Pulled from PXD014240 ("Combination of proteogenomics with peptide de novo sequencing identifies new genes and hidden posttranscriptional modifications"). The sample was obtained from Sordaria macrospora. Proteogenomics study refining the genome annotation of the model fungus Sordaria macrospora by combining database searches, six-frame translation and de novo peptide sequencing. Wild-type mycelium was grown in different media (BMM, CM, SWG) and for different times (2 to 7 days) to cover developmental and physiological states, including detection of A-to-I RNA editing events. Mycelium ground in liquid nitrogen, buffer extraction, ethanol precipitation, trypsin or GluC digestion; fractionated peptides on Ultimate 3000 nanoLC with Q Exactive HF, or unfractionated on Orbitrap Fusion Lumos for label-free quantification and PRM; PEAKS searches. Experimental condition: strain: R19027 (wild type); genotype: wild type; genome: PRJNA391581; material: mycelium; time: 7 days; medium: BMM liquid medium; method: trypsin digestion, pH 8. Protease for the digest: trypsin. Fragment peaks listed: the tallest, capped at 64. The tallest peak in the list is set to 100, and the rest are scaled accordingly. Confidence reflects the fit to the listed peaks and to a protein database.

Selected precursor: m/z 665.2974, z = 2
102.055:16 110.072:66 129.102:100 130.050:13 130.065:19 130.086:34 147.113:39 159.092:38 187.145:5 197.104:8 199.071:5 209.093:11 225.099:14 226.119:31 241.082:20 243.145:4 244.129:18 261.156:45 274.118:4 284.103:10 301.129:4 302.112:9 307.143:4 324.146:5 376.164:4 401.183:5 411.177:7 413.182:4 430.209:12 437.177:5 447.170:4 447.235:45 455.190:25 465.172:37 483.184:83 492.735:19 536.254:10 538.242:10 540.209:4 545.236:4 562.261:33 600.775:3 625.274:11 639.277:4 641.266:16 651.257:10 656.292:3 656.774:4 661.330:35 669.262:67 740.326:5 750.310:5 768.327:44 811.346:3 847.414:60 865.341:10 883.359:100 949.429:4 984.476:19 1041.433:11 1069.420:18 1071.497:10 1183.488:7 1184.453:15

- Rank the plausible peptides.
  (ac)-SESHWVDWNK
How sure: 99%

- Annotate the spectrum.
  [(102.055, "a(1)+"), (110.072, "immonium H"), (129.102, "y(1)-H2O+"), (130.050, "b(1)+"), (130.086, "y(1)-NH3+"), (147.113, "y(1)+"), (159.092, "immonium W"), (197.104, "int(SH-CO)"), (225.099, "int(SH)"), (241.082, "b(2)-H2O+"), (243.145, "y(2)-H2O+"), (244.129, "y(2)-NH3+"), (261.156, "y(2)+"), (274.118, "int(DW-CO)"), (301.129, "int(WN)"), (302.112, "int(DW)"), (324.146, "int(HW)"), (401.183, "int(WVD)"), (411.177, "int(SHW)"), (430.209, "y(3)-NH3+"), (447.235, "y(3)+"), (455.190, "a(4)+"), (465.172, "b(4)-H2O+"), (483.184, "b(4)+"), (492.735, "y(7)++"), (536.254, "y(8)++"), (538.242, "int(HWVD)"), (545.236, "y(4)-NH3+"), (562.261, "y(4)+"), (600.775, "y(9)++"), (641.266, "a(5)+"), (651.257, "b(5)-H2O+"), (656.292, "precursor-H2O++"), (656.774, "precursor-NH3++"), (661.330, "y(5)+"), (669.262, "b(5)+"), (750.310, "b(6)-H2O+"), (768.327, "b(6)+"), (847.414, "y(6)+"), (865.341, "b(7)-H2O+"), (883.359, "b(7)+"), (984.476, "y(7)+"), (1069.420, "b(8)+"), (1071.497, "y(8)+"), (1183.488, "b(9)+")]